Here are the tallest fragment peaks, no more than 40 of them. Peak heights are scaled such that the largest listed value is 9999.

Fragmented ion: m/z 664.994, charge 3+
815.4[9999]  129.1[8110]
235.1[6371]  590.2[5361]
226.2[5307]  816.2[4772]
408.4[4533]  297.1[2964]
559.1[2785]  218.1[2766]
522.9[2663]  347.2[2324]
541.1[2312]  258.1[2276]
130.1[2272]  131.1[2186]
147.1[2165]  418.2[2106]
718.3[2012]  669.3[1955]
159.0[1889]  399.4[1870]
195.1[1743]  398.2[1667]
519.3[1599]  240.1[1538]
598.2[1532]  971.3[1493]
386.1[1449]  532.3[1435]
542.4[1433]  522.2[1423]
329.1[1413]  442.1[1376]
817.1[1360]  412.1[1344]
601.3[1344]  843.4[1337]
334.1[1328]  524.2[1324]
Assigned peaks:
y1	147.1
y2	218.1
y3	347.2
y4	418.2
y5	519.3
y6	590.2
y8	815.4
y8 2+	408.4
b2	159.0
y1-H2O	129.1
y3-H2O	329.1
b5-H3PO4	412.1
y7 or b7-NH3	718.3
y8 M+1	816.2
Suggested sequence: SASS[Phospho]PKPDTKVPQATAEAK
Posterior probability: 0.55
Also possible: SASSPKPDT[Phospho]KVPQATAEAK (0.30); SAS[Phospho]SPKPDTKVPQATAEAK (0.10)
Protein match: Cell cycle exit and neuronal differentiation protein 1 (Cend1, Q9JKC6); Taxon: Mus musculus; Observed mass: 1991.960 Da

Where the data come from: Species: Mus musculus. Sample details: material: spinal cord lysate; extract: SDS-PAGE gel slice, in-gel trypsin digest. Note that the instrument was Orbitrap Fusion Lumos. Fragment tolerance: 0.5 m/z.